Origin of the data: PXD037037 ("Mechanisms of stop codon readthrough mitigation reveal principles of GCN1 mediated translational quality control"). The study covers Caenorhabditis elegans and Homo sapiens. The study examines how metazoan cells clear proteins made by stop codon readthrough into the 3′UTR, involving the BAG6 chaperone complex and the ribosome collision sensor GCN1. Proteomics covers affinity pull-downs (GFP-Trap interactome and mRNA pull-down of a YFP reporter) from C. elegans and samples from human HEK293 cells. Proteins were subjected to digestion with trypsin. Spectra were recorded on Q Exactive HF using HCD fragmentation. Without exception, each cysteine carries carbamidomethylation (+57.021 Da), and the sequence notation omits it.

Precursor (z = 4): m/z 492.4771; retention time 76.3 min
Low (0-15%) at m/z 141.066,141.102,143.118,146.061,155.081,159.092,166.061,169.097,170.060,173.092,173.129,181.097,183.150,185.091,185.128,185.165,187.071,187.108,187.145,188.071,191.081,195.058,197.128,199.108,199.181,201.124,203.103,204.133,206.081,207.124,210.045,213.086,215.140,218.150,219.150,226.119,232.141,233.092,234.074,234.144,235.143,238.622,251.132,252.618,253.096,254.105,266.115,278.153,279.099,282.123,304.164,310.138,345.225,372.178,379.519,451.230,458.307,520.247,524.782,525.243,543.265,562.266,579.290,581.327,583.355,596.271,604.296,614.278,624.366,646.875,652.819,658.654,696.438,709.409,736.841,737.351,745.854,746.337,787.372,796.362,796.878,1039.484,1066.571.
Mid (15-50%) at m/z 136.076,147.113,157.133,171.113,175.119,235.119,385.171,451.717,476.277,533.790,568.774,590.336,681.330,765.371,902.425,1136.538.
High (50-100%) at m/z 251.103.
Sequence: DYPTEGPAPHHWQFER, 99%
Formula: C90H119N25O26 | Explained intensity: 54% | Cleavages seen: 13 of 15 | Protein match: NADH dehydrogenase [ubiquinone] 1 beta subcomplex subunit 5, mitochondrial (ndub-5, H2KYV1) | Location: 84-99 | Neutral mass: 1965.879 Da | Order not shown by the fragments: D1-Y2, P3-T4
Assigned peaks:
175.119 y1 +R
304.164 y2 +E
451.230 y3 +F
226.119 y3^2+
579.290 y4 +Q
765.371 y5 +W
902.425 y6 +H
451.717 y6^2+
1039.484 y7 +H
520.247 y7^2+
1136.538 y8 +P
568.774 y8^2+
379.519 y8^3+
604.296 y9^2+ +A
652.819 y10^2+ +P
681.330 y11^2+ +G
745.854 y12^2+ +E
279.099 b2 +DY
562.266 y4-17
736.841 y12-18^2+
787.372 y13-18^2+
251.103 a2
141.102 int. PA-28
155.081 int. GP
169.097 int. PA
171.113 int. PT-28
181.097 int. PT-18
187.071 int. EG
199.108 int. PT
207.124 int. PH-28
235.119 int. PH
372.178 int. PHH
385.171 int. PTEG
136.076 Imm-Y
159.092 Imm-W